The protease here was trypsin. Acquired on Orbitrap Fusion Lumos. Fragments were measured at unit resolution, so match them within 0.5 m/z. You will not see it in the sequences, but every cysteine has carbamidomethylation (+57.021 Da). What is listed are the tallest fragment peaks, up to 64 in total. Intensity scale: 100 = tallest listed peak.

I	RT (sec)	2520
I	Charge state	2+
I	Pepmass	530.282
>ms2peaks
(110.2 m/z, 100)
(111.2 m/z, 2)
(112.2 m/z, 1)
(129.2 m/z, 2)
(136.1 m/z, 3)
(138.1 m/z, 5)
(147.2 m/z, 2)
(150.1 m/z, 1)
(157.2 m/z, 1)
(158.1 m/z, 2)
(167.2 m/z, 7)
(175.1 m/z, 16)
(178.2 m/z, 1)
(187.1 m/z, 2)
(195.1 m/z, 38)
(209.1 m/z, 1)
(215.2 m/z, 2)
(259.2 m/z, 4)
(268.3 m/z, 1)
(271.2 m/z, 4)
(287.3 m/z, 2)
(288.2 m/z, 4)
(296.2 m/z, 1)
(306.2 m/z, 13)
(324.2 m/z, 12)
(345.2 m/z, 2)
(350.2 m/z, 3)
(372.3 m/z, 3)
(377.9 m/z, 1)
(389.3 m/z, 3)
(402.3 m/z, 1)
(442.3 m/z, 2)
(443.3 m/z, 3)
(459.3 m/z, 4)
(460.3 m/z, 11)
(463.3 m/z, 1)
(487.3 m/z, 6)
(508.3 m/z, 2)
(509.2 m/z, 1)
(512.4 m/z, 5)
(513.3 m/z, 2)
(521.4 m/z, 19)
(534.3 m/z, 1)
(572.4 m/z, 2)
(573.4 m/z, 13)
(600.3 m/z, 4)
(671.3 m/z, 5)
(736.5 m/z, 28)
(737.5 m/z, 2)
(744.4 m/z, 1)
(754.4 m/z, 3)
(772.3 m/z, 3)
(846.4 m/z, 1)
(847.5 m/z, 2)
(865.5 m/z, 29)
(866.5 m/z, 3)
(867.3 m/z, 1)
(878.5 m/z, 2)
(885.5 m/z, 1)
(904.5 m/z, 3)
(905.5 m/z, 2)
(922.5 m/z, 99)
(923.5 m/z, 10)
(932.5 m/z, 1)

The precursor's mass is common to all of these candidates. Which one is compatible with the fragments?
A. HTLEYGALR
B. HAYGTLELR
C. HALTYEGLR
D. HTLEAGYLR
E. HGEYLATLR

The answer is HGEYLATLR, option E.

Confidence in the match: 99%
Fragment ions:
175.1	y1
288.2	y2
389.3	y3
460.3	y4
573.4	y5
736.5	y6
865.5	y7
922.5	y8
195.1	b2
324.2	b3
487.3	b4
600.3	b5
671.3	b6
772.3	b7
158.1	y1-NH3
271.2	y2-NH3
372.3	y3-NH3
847.5	y7-H2O
904.5	y8-H2O
306.2	b3-H2O
754.4	b7-H2O
167.2	a2
459.3	a4
572.4	a5
521.4	prec-H2O++
136.1	imm(Y)
737.5	y6 13C
866.5	y7 13C
923.5	y8 13C